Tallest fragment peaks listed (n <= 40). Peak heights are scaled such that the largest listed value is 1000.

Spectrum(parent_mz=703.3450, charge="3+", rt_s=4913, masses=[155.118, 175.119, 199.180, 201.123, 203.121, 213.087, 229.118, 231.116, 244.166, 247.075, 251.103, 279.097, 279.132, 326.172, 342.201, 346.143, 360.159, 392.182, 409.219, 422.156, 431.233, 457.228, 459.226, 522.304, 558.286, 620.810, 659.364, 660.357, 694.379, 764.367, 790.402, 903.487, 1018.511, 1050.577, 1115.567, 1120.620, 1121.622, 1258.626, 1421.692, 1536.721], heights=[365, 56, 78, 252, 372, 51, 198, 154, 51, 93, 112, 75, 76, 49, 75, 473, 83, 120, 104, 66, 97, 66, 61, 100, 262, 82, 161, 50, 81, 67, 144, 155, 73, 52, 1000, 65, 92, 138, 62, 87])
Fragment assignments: y1 175.12; y3 409.22; y4 522.30; y5 659.36; y6 790.40; y7 903.49; y8 1018.51; y9 1115.57; y9++ 558.29; y10 1258.63; y11 1421.69; y12 1536.72; b2 231.12; b3 346.14; b4 459.23; y10-H2O++ 620.81; a2 203.12; a4 431.23; internal-DI-CO 201.12; internal-PD 213.09; internal-DI 229.12; internal-MD 247.08; internal-DY-CO 251.10; internal-DY 279.10; internal-PDI 326.17; internal-DII 342.20; internal-MDI 360.16; internal-IDY 392.18; internal-DYE(me) 422.16; internal-DIID 457.23
First choice: VMDIIDYE(me)PDIMHIFSR (highly likely, 90%)
Mods: methylation on E8 | Calculated monoisotopic mass: 2107.0118 Da | Error: +0.6 ppm | Share of listed intensity explained: 83% | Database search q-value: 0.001

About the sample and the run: Organism of origin: Maribacter sp. MAR_2009_72. The sample: strain: MAR_2009_72 (DSM 29384); material: cells; medium: HaHa_100V with 0.3 g/L casamino acids; treatment: galactose; dose: 2 g/L; time: harvest at OD600 0.25. Protease: trypsin. Spectra were acquired by HCD fragmentation; the instrument was Q Exactive HF.